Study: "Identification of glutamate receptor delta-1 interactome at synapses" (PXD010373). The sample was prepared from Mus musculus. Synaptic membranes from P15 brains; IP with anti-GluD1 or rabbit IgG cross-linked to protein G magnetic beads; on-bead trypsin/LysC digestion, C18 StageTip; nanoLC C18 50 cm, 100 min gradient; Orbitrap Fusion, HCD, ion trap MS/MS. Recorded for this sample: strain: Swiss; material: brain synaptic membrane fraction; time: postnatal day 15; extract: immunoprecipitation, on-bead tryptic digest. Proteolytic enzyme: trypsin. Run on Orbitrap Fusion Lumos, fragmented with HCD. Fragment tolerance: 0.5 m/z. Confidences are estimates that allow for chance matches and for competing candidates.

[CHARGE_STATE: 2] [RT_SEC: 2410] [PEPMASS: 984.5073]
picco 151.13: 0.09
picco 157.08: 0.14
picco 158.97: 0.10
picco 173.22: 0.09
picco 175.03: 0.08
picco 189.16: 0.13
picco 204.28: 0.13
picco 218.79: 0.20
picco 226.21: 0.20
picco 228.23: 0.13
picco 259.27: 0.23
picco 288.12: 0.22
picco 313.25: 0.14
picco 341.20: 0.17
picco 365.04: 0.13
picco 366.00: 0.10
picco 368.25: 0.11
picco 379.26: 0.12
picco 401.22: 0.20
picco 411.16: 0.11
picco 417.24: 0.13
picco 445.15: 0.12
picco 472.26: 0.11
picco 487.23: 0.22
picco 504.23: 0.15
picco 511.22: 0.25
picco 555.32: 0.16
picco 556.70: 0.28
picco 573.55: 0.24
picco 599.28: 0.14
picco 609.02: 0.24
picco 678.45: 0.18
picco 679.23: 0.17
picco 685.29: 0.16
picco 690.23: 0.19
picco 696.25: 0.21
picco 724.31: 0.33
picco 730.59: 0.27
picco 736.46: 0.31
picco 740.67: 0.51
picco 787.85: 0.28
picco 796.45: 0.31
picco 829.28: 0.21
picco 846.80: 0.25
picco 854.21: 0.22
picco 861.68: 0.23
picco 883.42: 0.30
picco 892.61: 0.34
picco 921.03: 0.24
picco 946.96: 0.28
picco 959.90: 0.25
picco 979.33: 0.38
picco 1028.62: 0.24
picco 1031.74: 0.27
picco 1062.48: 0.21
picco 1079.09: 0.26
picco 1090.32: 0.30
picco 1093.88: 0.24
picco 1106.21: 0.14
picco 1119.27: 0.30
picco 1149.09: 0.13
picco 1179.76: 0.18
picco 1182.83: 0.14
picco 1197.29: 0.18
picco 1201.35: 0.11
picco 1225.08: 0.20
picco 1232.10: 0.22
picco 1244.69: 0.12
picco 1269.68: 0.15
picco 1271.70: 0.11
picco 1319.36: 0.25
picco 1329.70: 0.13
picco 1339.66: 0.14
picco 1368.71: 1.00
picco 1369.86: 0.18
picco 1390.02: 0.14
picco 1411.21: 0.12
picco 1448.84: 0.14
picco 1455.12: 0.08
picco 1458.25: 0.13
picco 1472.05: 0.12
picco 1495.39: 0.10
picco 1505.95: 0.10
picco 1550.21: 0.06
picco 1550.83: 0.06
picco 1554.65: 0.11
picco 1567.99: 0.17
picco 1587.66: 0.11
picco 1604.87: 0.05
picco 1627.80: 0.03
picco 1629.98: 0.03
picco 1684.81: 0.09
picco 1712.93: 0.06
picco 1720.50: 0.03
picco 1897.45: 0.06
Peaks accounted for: 189.16 -> a2 | 226.21 -> y2-H2O | 288.12 -> b3 | 341.20 -> y3 | 401.22 -> b4 | 472.26 -> b5 | 487.23 -> y4-NH3 | 504.23 -> y4 | 511.22 -> b6-H2O | 1271.70 -> y11 | 1368.71 -> y12 | 1369.86 -> y12 isotope | 1550.83 -> y15-NH3 | 1567.99 -> y15 | 1627.80 -> b16
Candidate sequences:
* SEALAGAPLDNAPKEYPPK 0.90
Precursor mass error: +0.0 ppm; Bonds covered: 7 of 18; Measured neutral mass: 1967.000 Da; Residues whose order the peaks leave open: S1-A3, G6-A7, L9-E15, P17-K19